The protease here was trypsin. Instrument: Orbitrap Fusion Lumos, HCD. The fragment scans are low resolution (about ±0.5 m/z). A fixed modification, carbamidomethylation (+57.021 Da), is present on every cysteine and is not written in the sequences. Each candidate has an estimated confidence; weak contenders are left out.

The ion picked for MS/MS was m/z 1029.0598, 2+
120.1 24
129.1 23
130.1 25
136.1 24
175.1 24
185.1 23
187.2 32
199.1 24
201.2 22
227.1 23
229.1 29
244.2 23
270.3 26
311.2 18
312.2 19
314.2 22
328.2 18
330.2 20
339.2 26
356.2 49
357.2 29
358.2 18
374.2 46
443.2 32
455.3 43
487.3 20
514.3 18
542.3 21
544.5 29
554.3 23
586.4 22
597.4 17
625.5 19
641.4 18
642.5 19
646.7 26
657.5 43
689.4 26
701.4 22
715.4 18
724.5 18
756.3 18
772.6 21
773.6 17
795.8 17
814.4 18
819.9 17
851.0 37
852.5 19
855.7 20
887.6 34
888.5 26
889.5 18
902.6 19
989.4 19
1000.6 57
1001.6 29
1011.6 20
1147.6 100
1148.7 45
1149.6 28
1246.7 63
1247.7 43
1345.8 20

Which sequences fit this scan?
LGVSPEEVVFLDDLGINLK (0.99)

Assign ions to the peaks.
[(120.1, "F immonium"), (129.1, "y1-H2O"), (130.1, "y1-NH3"), (270.3, "b3"), (339.2, "b4-H2O"), (356.2, "y3-H2O"), (374.2, "y3"), (487.3, "y4"), (544.5, "y5"), (657.5, "y6"), (772.6, "y7"), (851.0, "y15++"), (887.6, "y8"), (1000.6, "y9"), (1001.6, "y9 iso1"), (1147.6, "y10"), (1148.7, "y10 iso1"), (1246.7, "y11"), (1247.7, "y11 iso1"), (1345.8, "y12")]

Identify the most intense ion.
The ion observed at m/z 1147.6 is y10. It represents the last 10 residues (FLDDLGINLK), charge 1+.

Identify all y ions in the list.
y3, y4, y5, y6, y7, y8, y9, y10, y11, y12 and y15.

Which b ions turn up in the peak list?
b3.

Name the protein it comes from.
Aminoglycoside phosphotransferase domain-containing protein (A0A913WV03), residues 191 to 209.